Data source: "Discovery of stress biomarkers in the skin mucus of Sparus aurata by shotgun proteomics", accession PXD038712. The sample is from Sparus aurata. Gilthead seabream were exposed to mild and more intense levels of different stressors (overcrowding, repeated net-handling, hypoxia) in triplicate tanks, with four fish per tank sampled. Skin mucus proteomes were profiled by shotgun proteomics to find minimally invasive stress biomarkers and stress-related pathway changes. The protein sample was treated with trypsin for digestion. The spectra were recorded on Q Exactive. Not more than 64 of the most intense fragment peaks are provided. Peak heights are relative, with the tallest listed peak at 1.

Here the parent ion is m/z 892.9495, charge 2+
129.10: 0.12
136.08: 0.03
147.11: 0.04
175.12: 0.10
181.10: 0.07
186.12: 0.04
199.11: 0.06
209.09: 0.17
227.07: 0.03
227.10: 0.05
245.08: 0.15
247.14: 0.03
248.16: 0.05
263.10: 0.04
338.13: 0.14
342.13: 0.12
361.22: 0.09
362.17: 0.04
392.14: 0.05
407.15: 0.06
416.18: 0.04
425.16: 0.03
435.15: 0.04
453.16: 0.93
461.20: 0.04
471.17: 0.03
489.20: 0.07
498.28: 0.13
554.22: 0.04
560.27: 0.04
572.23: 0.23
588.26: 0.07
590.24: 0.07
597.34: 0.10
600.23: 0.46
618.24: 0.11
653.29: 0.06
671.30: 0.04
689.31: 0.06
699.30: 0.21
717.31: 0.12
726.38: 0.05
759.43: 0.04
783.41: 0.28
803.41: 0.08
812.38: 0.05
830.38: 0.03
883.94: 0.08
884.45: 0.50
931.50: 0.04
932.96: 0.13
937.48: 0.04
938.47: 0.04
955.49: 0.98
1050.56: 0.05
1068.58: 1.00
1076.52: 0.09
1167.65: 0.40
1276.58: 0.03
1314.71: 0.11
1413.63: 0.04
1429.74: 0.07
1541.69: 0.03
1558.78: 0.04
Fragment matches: 175.12 is y1, 199.11 is a2, 209.09 is b2-H2O, 227.07 is int. ED-H2O, 227.10 is b2, 245.08 is int. ED, 247.14 is int. FV, 263.10 is int. DF, 338.13 is b3-H2O, 342.13 is int. PED, 361.22 is y3, 362.17 is int. DFV, 392.14 is int. EDF, 453.16 is b4-H2O, 471.17 is b4, 489.20 is int. PEDF, 498.28 is y4, 588.26 is int. PEDFV, 590.24 is a5, 597.34 is y5, 600.23 is b5-H2O, 618.24 is b5, 689.31 is a6, 699.30 is b6-H2O, 717.31 is b6, 726.38 is y6, 783.41 is y7, 812.38 is b7-H2O, 830.38 is b7, 883.94 is parent-H2O++, 884.45 is y8, 937.48 is y9-H2O, 938.47 is y9-NH3, 955.49 is y9, 1050.56 is y10-H2O, 1068.58 is y10, 1167.65 is y11, 1314.71 is y12, 1429.74 is y13, 1558.78 is y14
Top hit: EPEDFVIATGEVHSVR - very likely
Calculated mass: 1783.8741 Da | Protein match: GDP-mannose 4,6 dehydratase (GMDS, A0A671VY07) | Taxon: Sparus aurata | Observed mass: 1783.884 Da | Residues whose order the peaks leave open: E1-P2, S14-V15